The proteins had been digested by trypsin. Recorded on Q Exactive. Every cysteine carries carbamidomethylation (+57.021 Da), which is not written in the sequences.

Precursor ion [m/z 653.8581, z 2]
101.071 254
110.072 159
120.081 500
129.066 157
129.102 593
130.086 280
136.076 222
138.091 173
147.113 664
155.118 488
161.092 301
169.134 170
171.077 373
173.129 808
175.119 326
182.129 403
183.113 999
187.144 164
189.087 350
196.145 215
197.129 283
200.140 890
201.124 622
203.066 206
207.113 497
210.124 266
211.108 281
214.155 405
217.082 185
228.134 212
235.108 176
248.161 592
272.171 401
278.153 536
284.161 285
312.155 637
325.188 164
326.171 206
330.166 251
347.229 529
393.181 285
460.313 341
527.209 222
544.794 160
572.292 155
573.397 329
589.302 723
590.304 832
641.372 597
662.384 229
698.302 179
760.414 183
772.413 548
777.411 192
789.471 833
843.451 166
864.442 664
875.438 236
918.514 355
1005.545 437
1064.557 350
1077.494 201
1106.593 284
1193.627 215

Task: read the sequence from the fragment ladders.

Neutral precursor mass: 1305.702 Da, from m/z 653.8581 at charge 2+.

y series, C-terminal residue first, counted from water plus a proton (19.018):
y1 147.113: +128.095 = K
y2 248.161: +101.048 = T
y3 347.229: +99.068 = V
y4 460.313: +113.084 = L/I
y5 573.397: +113.084 = L/I
y7 789.471: +216.074 = a mass that would fit D + T, or E + S
y8 918.514: +129.043 = E
y9 1005.545: +87.031 = S
y10 1106.593: +101.048 = T
y11 1193.627: +87.034 = S
Last y ion to whole peptide (MH+): 113.08 = L/I

What the steps support is LSTSE[gap 216.074]LLVTK; they leave the rest open. Leu and Ile weigh the same, so both are written L.

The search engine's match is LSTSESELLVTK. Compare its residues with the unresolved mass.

Gap 216.074 -> SE (216.075)
The peptide's calculated mass is 1305.703 Da.

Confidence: 99%
Fragment matches: [(147.113, "y1"), (248.161, "y2"), (347.229, "y3"), (460.313, "y4"), (573.397, "y5"), (789.471, "y7"), (918.514, "y8"), (1005.545, "y9"), (1106.593, "y10"), (1193.627, "y11"), (201.124, "b2"), (129.102, "y1-H2O"), (130.086, "y1-NH3"), (544.794, "y10-H2O++"), (183.113, "b2-H2O"), (284.161, "b3-H2O"), (173.129, "a2"), (312.155, "internal SEL-H2O"), (330.166, "internal SEL")]